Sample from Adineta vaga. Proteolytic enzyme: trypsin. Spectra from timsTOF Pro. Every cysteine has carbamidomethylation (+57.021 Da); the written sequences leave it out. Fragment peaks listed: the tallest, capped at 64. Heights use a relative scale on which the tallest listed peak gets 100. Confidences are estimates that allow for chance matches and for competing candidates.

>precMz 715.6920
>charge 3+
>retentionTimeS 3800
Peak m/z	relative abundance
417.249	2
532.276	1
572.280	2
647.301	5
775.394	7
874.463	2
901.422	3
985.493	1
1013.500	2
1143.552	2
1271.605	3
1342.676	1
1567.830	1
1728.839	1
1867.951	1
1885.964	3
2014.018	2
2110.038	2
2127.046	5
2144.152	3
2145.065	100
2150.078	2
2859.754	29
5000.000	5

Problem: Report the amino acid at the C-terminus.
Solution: Arginine (R).

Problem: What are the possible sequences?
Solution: MQQLRDELEQVKDDLER
Confidence: high

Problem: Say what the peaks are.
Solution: {"417.249": "y3", "532.276": "y4", "647.301": "y5", "775.394": "y6", "874.463": "y7", "1885.964": "y15", "2014.018": "y16", "901.422": "b7", "1143.552": "b9", "572.280": "b9++", "1271.605": "b10", "1728.839": "b14", "985.493": "y8-NH3", "1867.951": "y15-H2O", "2145.065": "p"}

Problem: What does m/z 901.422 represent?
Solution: The ion observed at m/z 901.422 is b7. It represents the first 7 residues (MQQLRDE), charge 1+.

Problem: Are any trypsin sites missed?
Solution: The enzyme failed to cut after R5 and K12, giving a count of 2.

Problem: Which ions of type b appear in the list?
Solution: b7, b9, b10 and b14.

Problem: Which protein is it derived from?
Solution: Tropomyosin (KXQ929_LOCUS16265, A0A819B6V5, Adineta steineri), residues 37 to 53; number of other genes with the same peptide: 1.